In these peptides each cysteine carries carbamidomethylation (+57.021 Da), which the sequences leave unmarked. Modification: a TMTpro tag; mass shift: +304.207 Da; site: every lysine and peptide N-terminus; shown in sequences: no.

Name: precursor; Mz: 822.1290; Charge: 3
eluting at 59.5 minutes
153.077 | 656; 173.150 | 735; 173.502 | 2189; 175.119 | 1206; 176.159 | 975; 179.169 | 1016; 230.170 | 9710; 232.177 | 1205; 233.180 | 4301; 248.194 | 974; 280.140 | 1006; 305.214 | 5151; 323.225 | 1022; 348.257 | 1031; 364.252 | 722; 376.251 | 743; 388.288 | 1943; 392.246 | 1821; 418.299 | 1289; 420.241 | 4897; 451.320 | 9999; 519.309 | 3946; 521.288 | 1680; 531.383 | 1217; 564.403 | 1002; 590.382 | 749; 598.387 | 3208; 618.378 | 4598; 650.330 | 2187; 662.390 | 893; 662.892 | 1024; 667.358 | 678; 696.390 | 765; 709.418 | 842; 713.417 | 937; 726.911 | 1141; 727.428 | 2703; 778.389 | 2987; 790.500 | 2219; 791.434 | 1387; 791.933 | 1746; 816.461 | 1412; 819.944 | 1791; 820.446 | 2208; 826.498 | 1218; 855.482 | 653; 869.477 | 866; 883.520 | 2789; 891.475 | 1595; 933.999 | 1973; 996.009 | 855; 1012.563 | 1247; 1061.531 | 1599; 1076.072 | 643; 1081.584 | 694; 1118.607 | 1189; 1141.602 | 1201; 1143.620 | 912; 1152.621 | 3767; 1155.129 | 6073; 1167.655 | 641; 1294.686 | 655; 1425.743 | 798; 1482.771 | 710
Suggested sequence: SEEQLKEEGVEFK
Estimated probability: 99%
Formula: C91[13C]21H181N19[15N]6O35
Calculated mass: 2463.3679 Da
Share of listed intensity explained: 43%
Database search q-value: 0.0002
From protein: Dihydrolipoyl dehydrogenase, mitochondrial (Dld, Q6P6R2)
Species: Rattus norvegicus
Matched peaks:
305.214	whole tag
364.252	a1
392.246	b1
451.320	y1
521.288	b2
598.387	y2
650.330	b3
662.390	b6^2
662.892	b6^2 iso1
709.418	y3-H2O
726.911	b7^2
727.428	y3
778.389	b4
791.434	b8^2
791.933	b8^2 iso1
816.461	prec-NH3^3
819.944	b9^2
820.446	b9^2 iso1
826.498	y4
869.477	b10^2
883.520	y5
891.475	b5
933.999	b11^2
1012.563	y6
1141.602	y7

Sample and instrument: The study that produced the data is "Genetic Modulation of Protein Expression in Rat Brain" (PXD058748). Origin (species): Rattus norvegicus. Conditions of this sample: material: whole brain. The protease here was trypsin. Fragment spectra were generated by HCD and measured on Orbitrap Fusion.